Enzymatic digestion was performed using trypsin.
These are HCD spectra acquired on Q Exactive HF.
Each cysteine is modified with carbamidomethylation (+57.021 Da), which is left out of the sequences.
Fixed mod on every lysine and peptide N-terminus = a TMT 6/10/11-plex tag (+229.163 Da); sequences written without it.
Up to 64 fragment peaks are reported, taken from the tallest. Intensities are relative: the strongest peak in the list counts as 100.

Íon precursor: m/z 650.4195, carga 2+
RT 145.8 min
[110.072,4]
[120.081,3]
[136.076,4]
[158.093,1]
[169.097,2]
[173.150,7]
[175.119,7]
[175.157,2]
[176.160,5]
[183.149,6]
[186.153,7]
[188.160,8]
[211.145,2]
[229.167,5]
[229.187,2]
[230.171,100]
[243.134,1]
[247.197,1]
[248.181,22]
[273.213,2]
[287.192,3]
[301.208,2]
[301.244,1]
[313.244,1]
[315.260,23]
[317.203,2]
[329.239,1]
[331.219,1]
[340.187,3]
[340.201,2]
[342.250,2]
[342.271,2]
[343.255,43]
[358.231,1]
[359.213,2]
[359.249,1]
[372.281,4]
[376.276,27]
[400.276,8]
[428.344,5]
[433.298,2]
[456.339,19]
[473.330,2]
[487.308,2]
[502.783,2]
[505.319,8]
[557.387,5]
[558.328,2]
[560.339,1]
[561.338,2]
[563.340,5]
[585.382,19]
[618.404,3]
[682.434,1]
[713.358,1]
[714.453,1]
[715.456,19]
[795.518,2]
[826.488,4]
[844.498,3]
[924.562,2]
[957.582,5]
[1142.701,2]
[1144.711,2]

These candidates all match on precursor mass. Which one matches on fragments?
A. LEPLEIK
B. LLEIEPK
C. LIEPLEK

C, which is LIEPLEK. b and y ions matched in the spectrum: 6 for A, 10 for B and 13 for C.

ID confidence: 98%
Fragment ions:
  183.15 internal PL-CO
  211.15 internal PL
  230.17 intact tag
  243.13 internal IE
  315.26 a1+
  340.19 internal IEP
  343.26 b1+
  358.23 y4++
  359.25 y1-NH3+
  376.28 y1+
  428.34 a2+
  456.34 b2+
  487.31 y2-H2O+
  505.32 y2+
  557.39 a3+
  585.38 b3+
  618.40 y3+
  682.43 b4+
  715.46 y4+
  795.52 b5+
  826.49 y5-H2O+
  844.50 y5+
  924.56 b6+
  957.58 y6+